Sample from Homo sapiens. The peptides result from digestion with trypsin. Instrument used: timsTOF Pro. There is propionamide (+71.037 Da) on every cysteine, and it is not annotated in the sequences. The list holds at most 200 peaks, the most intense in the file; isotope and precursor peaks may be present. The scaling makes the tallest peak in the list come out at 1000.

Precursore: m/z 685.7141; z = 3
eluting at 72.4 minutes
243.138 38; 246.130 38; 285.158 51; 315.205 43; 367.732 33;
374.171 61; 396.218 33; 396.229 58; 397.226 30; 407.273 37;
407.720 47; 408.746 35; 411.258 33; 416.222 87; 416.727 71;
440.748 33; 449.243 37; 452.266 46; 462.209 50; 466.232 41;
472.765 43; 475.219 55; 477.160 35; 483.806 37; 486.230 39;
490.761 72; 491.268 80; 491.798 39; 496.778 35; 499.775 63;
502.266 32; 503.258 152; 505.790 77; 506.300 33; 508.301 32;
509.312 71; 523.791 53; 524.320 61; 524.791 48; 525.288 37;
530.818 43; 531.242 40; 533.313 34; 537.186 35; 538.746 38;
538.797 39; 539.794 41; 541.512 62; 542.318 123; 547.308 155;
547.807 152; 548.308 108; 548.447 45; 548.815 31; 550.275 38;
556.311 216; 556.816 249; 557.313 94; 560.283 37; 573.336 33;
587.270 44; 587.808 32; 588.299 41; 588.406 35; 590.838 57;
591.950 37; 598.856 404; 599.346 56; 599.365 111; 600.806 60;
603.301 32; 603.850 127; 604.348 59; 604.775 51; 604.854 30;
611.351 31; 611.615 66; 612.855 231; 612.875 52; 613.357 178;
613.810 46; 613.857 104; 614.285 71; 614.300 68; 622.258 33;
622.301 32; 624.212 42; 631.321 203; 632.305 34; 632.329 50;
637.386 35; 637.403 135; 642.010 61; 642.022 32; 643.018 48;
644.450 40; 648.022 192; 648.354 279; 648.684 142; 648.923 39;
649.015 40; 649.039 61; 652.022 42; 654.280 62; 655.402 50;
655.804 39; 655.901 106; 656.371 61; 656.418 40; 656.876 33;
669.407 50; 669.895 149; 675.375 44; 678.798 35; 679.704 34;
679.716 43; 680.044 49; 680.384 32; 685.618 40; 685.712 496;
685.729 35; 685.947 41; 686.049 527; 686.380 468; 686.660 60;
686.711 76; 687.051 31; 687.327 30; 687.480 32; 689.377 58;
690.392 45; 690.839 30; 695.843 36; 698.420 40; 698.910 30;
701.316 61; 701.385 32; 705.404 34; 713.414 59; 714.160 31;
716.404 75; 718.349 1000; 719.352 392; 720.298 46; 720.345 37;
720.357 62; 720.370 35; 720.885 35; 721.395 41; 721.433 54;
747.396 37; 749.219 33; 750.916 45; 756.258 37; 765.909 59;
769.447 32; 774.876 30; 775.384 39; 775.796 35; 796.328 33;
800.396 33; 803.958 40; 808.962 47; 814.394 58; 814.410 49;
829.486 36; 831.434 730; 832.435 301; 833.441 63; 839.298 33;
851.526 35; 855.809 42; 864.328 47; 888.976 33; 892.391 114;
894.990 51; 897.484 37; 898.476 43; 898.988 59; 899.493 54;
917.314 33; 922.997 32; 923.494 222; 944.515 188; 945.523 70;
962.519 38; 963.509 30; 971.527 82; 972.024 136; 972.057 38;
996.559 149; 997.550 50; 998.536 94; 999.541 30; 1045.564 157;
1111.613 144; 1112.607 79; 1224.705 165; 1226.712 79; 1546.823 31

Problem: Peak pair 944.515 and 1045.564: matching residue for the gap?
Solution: The gap amounts to 101.049; the matching residue is threonine (T) at residue mass 101.048.

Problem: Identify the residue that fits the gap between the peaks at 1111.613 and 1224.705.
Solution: A gap of 113.092 fits leucine or isoleucine (L/I), residue mass 113.084.

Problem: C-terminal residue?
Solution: Lysine, i.e. K.

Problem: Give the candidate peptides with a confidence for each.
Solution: LPGQLKPFETLLSQNQGGK
Chance of being right: 0.99

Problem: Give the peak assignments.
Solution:
718.349 y7
831.434 y8
686.049 prec^3 M+1
685.712 prec^3
686.380 prec^3 M+2
719.352 y7 M+1
832.435 y8 M+1
648.354 y18^3 M+1
556.816 b10^2 M+1
612.855 b11^2
556.311 b10^2
631.321 y6
648.022 y18^3
944.515 y9
613.357 b11^2 M+1
1224.705 b11
1045.564 y10
547.308 b10-H2O^2
547.807 b10-H2O^2 M+1
503.258 y5
1111.613 b10
648.684 y18^3 M+2
972.024 y18^2 M+1
637.403 b6
603.850 b11-H2O^2
548.308 b10-H2O^2 M+2
613.857 b11^2 M+2
557.313 b10^2 M+2
416.222 y8^2
971.527 y18^2
1112.607 b10 M+1
505.790 b9^2
686.711 prec^3 M+3
416.727 y8^2 M+1
509.312 b5
614.285 y6-NH3
945.523 y9 M+1
833.441 y8 M+2
720.357 y7 M+2
374.171 PFE internal
524.320 PGQLK internal
701.316 y7-NH3
604.348 b11-H2O^2 M+1
396.229 b4
475.219 PFET internal
632.329 y6 M+1
669.407 b12^2
814.410 y8-NH3
472.765 y9^2
679.716 prec-H2O^3
649.015 y18^3 M+3
486.230 y5-NH3
962.519 y18-H2O^2
496.778 b9-H2O^2
888.976 b16-H2O^2
367.732 b7^2
587.808 y11^2
502.266 KPFE internal
701.385 PFETLL internal
922.997 y17^2
1546.823 y14
604.854 b11-H2O^2 M+2